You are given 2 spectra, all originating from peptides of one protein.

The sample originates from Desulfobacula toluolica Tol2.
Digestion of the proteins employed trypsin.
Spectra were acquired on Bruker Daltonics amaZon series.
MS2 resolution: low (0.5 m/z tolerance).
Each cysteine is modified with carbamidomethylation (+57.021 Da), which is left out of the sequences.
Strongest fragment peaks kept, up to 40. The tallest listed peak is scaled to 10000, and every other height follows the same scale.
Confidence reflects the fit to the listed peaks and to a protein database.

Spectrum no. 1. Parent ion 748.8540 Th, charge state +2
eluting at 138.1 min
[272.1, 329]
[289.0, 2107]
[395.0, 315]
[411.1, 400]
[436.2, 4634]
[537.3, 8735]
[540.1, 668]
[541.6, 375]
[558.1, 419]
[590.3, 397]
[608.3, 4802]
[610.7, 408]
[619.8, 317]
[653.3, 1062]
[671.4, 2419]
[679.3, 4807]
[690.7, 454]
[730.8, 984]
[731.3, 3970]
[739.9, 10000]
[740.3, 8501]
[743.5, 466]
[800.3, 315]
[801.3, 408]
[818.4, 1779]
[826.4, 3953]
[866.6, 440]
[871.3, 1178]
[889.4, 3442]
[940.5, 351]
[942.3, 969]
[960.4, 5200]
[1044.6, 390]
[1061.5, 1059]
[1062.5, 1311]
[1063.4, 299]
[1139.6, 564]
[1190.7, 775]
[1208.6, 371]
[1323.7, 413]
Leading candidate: EEVAELFAATFNR 0.99
Fragment annotation: 289.0 [y2]; 436.2 [y3]; 537.3 [y4]; 608.3 [y5]; 679.3 [y6]; 826.4 [y7]; 1139.6 [y10]; 619.8 [y11^2]; 558.1 [b5]; 671.4 [b6]; 818.4 [b7]; 889.4 [b8]; 960.4 [b9]; 1061.5 [b10]; 1208.6 [b11]; 272.1 [y2-NH3]; 590.3 [y5-H2O]; 411.1 [b4-H2O]; 540.1 [b5-H2O]; 653.3 [b6-H2O]; 800.3 [b7-H2O]; 801.3 [b7-NH3]; 871.3 [b8-H2O]; 942.3 [b9-H2O]; 1190.7 [b11-H2O]; 739.9 [precursor-H2O^2]

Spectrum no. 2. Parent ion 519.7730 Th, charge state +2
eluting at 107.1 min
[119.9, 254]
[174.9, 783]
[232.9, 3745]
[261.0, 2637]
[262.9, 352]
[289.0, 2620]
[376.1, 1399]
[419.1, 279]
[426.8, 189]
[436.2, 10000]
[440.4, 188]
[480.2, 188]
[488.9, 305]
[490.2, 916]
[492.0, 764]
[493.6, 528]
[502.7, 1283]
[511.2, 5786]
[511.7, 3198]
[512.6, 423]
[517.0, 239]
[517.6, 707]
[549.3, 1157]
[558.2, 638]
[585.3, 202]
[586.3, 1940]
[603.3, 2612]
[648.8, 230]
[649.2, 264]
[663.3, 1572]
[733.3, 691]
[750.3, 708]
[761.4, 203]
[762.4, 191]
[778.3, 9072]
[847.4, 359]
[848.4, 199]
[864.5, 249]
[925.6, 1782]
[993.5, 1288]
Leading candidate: IFDNLFNR 0.99
Fragment annotation: 289.0 [y2]; 436.2 [y3]; 549.3 [y4]; 663.3 [y5]; 778.3 [y6]; 925.6 [y7]; 261.0 [b2]; 376.1 [b3]; 490.2 [b4]; 603.3 [b5]; 750.3 [b6]; 864.5 [b7]; 419.1 [y3-NH3]; 761.4 [y6-NH3]; 585.3 [b5-H2O]; 586.3 [b5-NH3]; 733.3 [b6-NH3]; 847.4 [b7-NH3]; 232.9 [a2]; 511.2 [precursor-H2O^2]; 511.7 [precursor-NH3^2]; 119.9 [Imm-F]; 848.4 [b7-NH3+i]

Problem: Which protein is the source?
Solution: DUF4214 domain-containing protein (TOL2_C14170, K0NFB3).

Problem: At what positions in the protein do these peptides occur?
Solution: EEVAELFAATFNR (6-18), IFDNLFNR (68-75).

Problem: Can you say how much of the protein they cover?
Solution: 21 of 1448 amino acid residues (1%).